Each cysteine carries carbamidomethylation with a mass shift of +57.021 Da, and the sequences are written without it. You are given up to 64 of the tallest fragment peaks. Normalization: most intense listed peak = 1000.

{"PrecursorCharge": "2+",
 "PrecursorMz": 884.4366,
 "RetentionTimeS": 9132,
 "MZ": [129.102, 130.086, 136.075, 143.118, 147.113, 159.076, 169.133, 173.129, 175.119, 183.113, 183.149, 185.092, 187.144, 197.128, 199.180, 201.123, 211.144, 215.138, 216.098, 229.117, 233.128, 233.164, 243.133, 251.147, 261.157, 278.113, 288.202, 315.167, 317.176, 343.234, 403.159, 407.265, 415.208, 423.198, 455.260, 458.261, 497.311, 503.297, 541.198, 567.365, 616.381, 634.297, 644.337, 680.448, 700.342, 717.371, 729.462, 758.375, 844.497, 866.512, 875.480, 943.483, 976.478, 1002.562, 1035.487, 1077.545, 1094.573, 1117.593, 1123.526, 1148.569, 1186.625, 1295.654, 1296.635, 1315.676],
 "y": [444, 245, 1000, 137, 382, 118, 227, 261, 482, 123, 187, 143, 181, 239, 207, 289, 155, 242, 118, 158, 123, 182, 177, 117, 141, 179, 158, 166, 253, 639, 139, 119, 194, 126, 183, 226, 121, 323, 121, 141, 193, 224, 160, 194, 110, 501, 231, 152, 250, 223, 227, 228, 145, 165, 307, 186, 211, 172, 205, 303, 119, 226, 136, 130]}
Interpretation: ASGSGLFLNYNWDPVK
Conf.: 99%
Modifications: none; Formula: C82H118N20O24; Precursor error: -2.3 ppm; Backbone bonds with an ion: 10 of 15; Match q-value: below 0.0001
What each peak is: y1-H2O (129.102), y1-NH3 (130.086), imm Y (136.075), y1 (147.113), b2 (159.076), b3 (216.098), internal GSGL (315.167), y3 (343.234), y4 (458.261), y5 (644.337), y6 (758.375), y8 (1035.487), y9 (1148.569), y10 (1295.654)

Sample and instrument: Sample source (organism): Schistosoma mansoni. Recorded for this sample: material: male head; time: adult, 45 days after mouse infection; sex: male. The protease here was trypsin.